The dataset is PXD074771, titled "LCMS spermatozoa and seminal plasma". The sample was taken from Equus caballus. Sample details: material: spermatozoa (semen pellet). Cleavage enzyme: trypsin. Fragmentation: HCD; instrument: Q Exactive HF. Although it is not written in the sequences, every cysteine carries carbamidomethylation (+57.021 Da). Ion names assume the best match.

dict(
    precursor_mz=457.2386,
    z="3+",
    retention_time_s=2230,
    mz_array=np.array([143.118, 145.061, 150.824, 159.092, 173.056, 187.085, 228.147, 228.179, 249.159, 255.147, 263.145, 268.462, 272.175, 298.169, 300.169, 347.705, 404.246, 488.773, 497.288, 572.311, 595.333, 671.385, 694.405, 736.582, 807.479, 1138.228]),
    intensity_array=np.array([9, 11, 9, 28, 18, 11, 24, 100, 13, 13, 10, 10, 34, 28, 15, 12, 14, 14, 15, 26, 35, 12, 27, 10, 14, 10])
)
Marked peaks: 595.333: y5, 272.175: y2, 159.092: imm. W, 298.169: y5++, 694.405: y6, 173.056: b2, 497.288: y8++, 300.169: internal WL, 488.773: y8-NH3++, 404.246: y7++, 807.479: y7, 255.147: y2-NH3, 347.705: y6++, 145.061: a2
Match: DGGFWLVHSVPR, firm, 99%
Modified residues: none
Precursor error: +0.1 ppm
Matched intensity: 53%
Cleavages seen: 6 of 11
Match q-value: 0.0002
Taxon: Equus caballus